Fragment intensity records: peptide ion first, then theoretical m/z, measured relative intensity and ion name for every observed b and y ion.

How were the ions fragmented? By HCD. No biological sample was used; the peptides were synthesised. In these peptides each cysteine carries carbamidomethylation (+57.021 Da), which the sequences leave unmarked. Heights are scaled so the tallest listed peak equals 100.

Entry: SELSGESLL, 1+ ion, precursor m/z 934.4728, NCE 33
132.102(2) = y1
217.082(100) = b2
245.186(10) = y2
330.166(49) = b3
332.218(4) = y3
417.198(25) = b4
461.261(1) = y4
474.219(31) = b5
518.282(1) = y5
603.262(14) = b6
605.314(2) = y6
690.294(9) = b7
718.398(2) = y7
803.378(2) = b8

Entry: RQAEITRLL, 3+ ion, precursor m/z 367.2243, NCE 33
132.102(12) = y1
245.186(5) = y2
285.167(42) = b2
356.204(48) = b3
401.287(15) = y3
485.247(63) = b4
502.335(100) = y4
615.419(48) = y5
744.461(7) = y6

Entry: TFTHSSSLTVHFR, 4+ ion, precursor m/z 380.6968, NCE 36
175.119(50) = y1
230.127(48) = y3 2+
244.119(1) = b4 2+
249.123(3) = b2
279.661(6) = y4 2+
322.187(63) = y2
330.185(5) = y5 2+
386.727(2) = y6 2+
390.872(2) = y10 3+
430.243(2) = y7 2+
459.246(100) = y3
473.759(1) = y8 2+
558.315(48) = y4
574.262(1) = b5
659.362(55) = y5
748.326(1) = b7
772.446(8) = y6
859.478(9) = y7
946.510(6) = y8
1033.542(7) = y9

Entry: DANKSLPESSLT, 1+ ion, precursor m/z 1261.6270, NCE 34
187.071(13) = b2
233.150(4) = y2
301.114(26) = b3
407.214(4) = y4
429.209(39) = b4
516.241(73) = b5
629.325(78) = b6
633.309(100) = y6
746.393(21) = y7
855.421(9) = b8
942.453(7) = b9
961.520(8) = y9
1029.485(5) = b10
1142.569(9) = b11

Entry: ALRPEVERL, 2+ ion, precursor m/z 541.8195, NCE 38
132.102(6) = y1
185.128(17) = b2
284.166(1) = b5 2+
288.203(14) = y2
333.700(1) = b6 2+
341.230(38) = b3
371.708(13) = y6 2+
417.246(3) = y3
438.282(1) = b4
449.759(6) = y7 2+
476.272(13) = b8 2+
506.301(2) = y8 2+
516.314(16) = y4
567.325(39) = b5
645.357(9) = y5
666.393(25) = b6
742.409(100) = y6
795.436(37) = b7

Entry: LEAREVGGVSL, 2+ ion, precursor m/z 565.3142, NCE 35
132.102(46) = y1
219.134(100) = y2
243.134(9) = b2
314.171(1) = b3
318.202(1) = y3
378.206(1) = b7 2+
406.717(1) = b8 2+
456.251(2) = b9 2+
470.272(6) = b4
499.767(2) = b10 2+
599.315(8) = b5
698.383(10) = b6
755.405(10) = b7
812.426(93) = b8
816.457(2) = y8
887.495(13) = y9
911.495(48) = b9
998.527(12) = b10
1016.537(5) = y10

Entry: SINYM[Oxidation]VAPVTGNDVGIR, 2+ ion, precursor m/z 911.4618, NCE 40
175.119(31) = y1
201.123(30) = b2
288.203(3) = y2
315.166(41) = b3
345.224(16) = y3
444.293(83) = y4
478.230(13) = b4
559.320(6) = y5
625.265(3) = b5
673.363(3) = y6
724.333(1) = b6
730.384(12) = y7
754.382(1) = y14 2+
811.404(1) = y15 2+
831.432(16) = y8
930.500(5) = y9
1027.553(100) = y10
1098.590(47) = y11
1197.659(24) = y12

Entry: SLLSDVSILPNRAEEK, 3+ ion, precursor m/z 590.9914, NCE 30
147.113(9) = y1
201.123(54) = b2
276.155(7) = y2
314.207(7) = b3
401.239(2) = b4
422.220(3) = y7 2+
478.762(4) = y8 2+
535.304(5) = y9 2+
578.820(18) = y10 2+
615.335(6) = b6
628.354(18) = y11 2+
632.336(2) = y5
685.867(22) = y12 2+
702.367(2) = b7
729.383(87) = y13 2+
746.379(2) = y6
785.925(100) = y14 2+
843.432(29) = y7
956.516(12) = y8
1069.600(3) = y9
1156.632(6) = y10